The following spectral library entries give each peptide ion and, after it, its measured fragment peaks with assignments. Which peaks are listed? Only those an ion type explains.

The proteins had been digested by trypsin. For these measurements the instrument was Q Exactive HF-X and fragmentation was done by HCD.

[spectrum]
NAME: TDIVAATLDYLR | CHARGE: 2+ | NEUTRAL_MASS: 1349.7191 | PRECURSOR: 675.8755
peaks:
922.510	100 (y8)
330.170	65 (b3)
1021.581	52 (y9)
851.471	50 (y7)
217.085	40 (b2)
780.435	35 (y6)
451.271	17 (y3)
679.386	14 (y5)
566.300	12 (y4)
185.167	11 (IV-CO internal)
175.121	10 (y1)
429.239	9 (b4)
213.162	9 (IV internal)
136.078	8 (imm. Y)
302.176	7 (a3)
904.504	7 (y8-H2O)
229.121	6 (DI internal)
189.089	6 (a2)
500.277	5 (b5)
201.126	5 (DI-CO internal)
171.115	5 (VA internal)
472.281	4 (a5)
482.269	3 (b5-H2O)
284.200	3 (IVA internal)
215.141	3 (TL internal)
143.119	3 (VA-CO internal)
833.455	3 (y7-H2O)
328.189	3 (DIV internal)
905.488	3 (y8-NH3)
288.206	3 (y2)
1003.573	3 (y9-H2O)
Posterior probability: 99%

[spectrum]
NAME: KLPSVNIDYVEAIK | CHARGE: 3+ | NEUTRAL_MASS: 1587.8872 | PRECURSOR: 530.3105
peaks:
129.104	100 (y1-H2O)
837.445	84 (y7)
722.417	65 (y6)
136.077	62 (imm. Y)
639.391	61 (b6)
559.353	48 (y5)
460.282	43 (y4)
622.361	41 (b6-NH3)
398.208	37 (PSVN internal)
200.142	34 (NI-CO internal)
147.115	33 (y1)
157.099	27 (PS-CO internal)
157.136	27 (AI-CO internal)
525.348	24 (b5)
229.121	24 (ID internal)
331.238	23 (y3)
242.189	21 (b2)
228.137	21 (NI internal)
426.276	20 (b4)
300.159	19 (VEA internal)
284.165	18 (PSV internal)
201.126	17 (ID-CO internal)
251.106	17 (DY-CO internal)
260.200	16 (y2)
950.529	14 (y8)
130.088	13 (y1-NH3)
867.505	13 (b8)
626.322	13 (PSVNID internal)
463.224	13 (YVEA internal)
408.265	11 (b4-H2O)
266.153	10 (PSV-H2O internal)
102.057	10 (imm. E)
279.101	10 (DY internal)
511.295	10 (PSVNI internal)
185.131	9 (AI internal)
507.217	9 (DYVE internal)
185.095	9 (PS internal)
Posterior probability: 99%

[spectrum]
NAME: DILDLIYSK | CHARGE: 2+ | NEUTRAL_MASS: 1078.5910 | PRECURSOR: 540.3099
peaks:
201.126	100 (a2)
851.498	33 (y7)
229.121	28 (b2)
397.213	20 (y3)
738.412	17 (y6)
342.206	16 (b3)
623.384	11 (y5)
234.148	9 (y2)
510.299	7 (y4)
147.115	4 (y1)
455.293	4 (ILDL internal)
505.271	3 (DLIY internal)
129.104	3 (y1-H2O)
457.236	2 (b4)
199.184	2 (IL-CO internal)
227.179	2 (IL internal)
136.077	1 (imm. Y)
216.137	1 (y2-H2O)
379.205	1 (y3-H2O)
130.088	1 (y1-NH3)
833.487	1 (y7-H2O)
Posterior probability: 99%